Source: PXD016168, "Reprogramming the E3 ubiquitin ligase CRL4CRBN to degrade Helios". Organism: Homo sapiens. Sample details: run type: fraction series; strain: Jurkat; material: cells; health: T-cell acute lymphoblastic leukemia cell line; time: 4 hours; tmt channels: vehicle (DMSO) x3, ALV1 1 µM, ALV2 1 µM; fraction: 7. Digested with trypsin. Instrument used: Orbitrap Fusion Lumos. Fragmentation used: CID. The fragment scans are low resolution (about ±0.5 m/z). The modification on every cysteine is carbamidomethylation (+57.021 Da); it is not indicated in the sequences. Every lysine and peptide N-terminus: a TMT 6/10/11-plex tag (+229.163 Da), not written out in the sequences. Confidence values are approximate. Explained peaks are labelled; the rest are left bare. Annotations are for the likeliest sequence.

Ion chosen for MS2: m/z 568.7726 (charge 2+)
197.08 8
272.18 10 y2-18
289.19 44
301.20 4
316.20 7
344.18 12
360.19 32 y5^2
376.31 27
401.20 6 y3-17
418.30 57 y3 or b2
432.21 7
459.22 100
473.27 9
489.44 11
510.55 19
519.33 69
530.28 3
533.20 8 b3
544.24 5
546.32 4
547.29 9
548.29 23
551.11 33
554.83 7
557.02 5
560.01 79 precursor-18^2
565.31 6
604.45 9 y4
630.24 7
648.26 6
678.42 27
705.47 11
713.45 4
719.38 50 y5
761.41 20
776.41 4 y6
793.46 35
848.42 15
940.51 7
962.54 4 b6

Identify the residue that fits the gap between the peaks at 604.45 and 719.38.
The match is aspartate (D): gap 114.93, residue mass 115.03.

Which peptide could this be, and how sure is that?
MGDWQDR
Assignment confidence: 98%

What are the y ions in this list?
y4, y5 and y6.

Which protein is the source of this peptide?
Isoform 5 of Transcription factor AP-2-alpha (TFAP2A, P05549-6), residues 7 to 13.